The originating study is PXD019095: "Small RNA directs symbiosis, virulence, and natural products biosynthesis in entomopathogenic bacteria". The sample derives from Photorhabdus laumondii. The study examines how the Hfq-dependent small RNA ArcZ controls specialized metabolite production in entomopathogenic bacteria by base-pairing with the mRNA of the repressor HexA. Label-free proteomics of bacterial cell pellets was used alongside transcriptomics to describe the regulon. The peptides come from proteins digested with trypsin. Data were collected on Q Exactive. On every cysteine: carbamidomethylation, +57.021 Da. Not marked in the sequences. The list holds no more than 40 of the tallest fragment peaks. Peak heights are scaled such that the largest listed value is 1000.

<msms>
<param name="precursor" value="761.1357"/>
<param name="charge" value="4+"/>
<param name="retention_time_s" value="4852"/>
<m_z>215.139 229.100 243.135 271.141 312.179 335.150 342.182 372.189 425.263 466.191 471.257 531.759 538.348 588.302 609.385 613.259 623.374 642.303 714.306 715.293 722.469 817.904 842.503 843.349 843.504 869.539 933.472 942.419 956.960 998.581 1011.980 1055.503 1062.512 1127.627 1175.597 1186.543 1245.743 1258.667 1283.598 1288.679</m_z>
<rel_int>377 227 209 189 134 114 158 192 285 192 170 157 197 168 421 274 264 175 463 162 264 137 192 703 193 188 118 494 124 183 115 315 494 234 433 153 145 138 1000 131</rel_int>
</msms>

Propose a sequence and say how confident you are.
{"IAVDKENYEIITGVNVPMLVETFMCR": 0.99}

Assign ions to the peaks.
215.139 (IT internal) | 229.100 (PM internal) | 243.135 (EI internal) | 271.141 (GVN internal) | 335.150 (y2) | 342.182 (PML internal) | 372.189 (KEN internal) | 466.191 (y3) | 531.759 (b9^2+) | 588.302 (b10^2+) | 613.259 (y4) | 642.303 (y10^2+) | 714.306 (y5) | 817.904 (y14-H2O^2+) | 843.349 (y6) | 933.472 (b8) | 942.419 (y7) | 1055.503 (y8) | 1062.512 (b9) | 1175.597 (b10) | 1186.543 (y9) | 1283.598 (y10) | 1288.679 (b11)